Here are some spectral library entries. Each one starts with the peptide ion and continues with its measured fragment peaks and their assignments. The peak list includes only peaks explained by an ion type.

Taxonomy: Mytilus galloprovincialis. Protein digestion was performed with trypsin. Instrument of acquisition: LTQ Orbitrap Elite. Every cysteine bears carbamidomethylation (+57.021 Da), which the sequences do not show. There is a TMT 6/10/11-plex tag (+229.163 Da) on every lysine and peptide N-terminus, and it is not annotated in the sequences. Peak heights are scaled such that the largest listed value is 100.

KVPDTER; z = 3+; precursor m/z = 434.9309
102.0542; 13 immonium E
158.0918; 12 y1-NH3
175.1185; 94 y1
230.1696; 100 tag ion
405.2087; 79 y3
520.2354; 17 y4
600.2622; 24 y5-NH3
617.2886; 78 y5
716.3563; 27 y6
ID confidence: 99%

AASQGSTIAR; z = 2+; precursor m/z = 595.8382
158.0921; 16 y1-NH3
175.1190; 48 y1
230.1707; 54 tag ion
273.2123; 12 a1
372.2442; 20 b2
459.2762; 26 b3
644.3572; 11 b5
731.3889; 60 b6
804.4388; 19 a7
814.4208; 24 b7-H2O
832.4374; 100 b7
890.4701; 28 y9
ID confidence: 99%

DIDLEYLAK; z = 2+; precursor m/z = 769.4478
136.0752; 10 immonium Y
230.1699; 69 tag ion
345.1962; 46 b1
376.2754; 34 y1
430.2864; 12 a2
447.3124; 35 y2
560.3955; 30 y3
573.3076; 97 b3
686.3916; 30 b4
723.4621; 17 y4
787.4402; 23 a5
815.4330; 100 b5
852.4966; 17 y5
950.4994; 14 a6
965.5874; 24 y6
978.4988; 77 b6
1091.5859; 37 b7
1162.6100; 12 b8
1193.6859; 13 y8
ID confidence: 99%

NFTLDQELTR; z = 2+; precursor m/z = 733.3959
120.0809; 15 immonium F
158.0930; 11 y1-NH3
175.1188; 48 y1
230.1701; 100 tag ion
316.2182; 17 a1
344.2130; 38 b1
373.1349; 12 int DQE
389.2520; 16 y3
491.2816; 19 b2
592.3291; 43 b3
646.3519; 88 y5
705.4113; 37 b4
820.4399; 93 b5
948.4984; 15 b6
1049.5432; 17 a7
1077.5363; 37 b7
1122.5725; 39 y9
ID confidence: 99%

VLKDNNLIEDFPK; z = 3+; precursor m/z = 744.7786
120.0814; 13 immonium F
230.1701; 100 tag ion
301.2453; 12 a1
376.2760; 21 y1
473.3279; 49 y2
620.3958; 34 y3
735.4264; 9 y4
864.4666; 29 y5
977.5479; 24 y6
ID confidence: 99%